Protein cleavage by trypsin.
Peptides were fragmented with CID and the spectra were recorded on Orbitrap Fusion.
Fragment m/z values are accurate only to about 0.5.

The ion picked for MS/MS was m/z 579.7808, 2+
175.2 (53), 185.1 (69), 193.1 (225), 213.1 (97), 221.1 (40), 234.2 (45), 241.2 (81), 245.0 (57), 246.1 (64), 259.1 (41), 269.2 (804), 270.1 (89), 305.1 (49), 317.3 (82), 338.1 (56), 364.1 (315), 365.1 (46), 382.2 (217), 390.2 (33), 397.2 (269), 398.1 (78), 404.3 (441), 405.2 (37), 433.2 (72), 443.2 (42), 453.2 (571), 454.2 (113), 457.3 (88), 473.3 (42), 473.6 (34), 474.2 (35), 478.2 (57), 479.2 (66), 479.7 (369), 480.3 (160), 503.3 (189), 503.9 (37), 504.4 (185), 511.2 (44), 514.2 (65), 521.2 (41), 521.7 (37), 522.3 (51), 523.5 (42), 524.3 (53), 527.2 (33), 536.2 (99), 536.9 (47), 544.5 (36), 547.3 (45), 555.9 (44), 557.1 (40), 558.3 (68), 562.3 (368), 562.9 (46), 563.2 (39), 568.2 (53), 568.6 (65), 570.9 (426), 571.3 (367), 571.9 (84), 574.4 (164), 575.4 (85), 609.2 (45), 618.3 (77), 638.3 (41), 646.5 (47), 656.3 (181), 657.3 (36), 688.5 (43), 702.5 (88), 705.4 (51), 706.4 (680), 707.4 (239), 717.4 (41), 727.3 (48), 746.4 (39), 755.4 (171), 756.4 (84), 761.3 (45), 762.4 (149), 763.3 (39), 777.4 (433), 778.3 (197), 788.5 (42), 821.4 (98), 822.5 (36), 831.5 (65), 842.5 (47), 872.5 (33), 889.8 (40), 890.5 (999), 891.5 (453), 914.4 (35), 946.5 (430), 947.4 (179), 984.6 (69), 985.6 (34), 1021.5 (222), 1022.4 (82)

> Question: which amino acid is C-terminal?
The residue is lysine (K).

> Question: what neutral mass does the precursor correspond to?
1157.547 Da, the result of (m/z minus 1.00728) times 2.

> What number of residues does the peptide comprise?
10 residues in total.

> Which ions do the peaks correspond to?
y2 (234.2), y3 (397.2), y6 (706.4), y7 (777.4), y8 (890.5), y9 (1021.5), b2 (269.2), b3 (382.2), b4 (453.2), b7 (762.4), y8-H2O (872.5), b3-H2O (364.1), a2 (241.2), a5 (522.3), parent-H2O++ (570.9), b3-H2O isotope (365.1), y3 isotope (398.1), b4 isotope (454.2), y6 isotope (707.4), b7 isotope (763.3), y7 isotope (778.3), y8 isotope (891.5), y9 isotope (1022.4)

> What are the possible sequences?
HMLAPPDYSK (prob. 0.99)

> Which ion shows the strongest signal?
The ion y8 gives the peak at m/z 890.5; it corresponds to the last 8 residues (LAPPDYSK), charge 1+.

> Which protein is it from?
Choline/carnitine acyltransferase domain-containing protein (AB1Y20_020186, A0AB34JXE7), residues 346 to 355.

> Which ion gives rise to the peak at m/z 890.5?
It is y8 at m/z 890.5: the last 8 residues (LAPPDYSK), charge 1+.

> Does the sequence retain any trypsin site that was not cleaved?
No.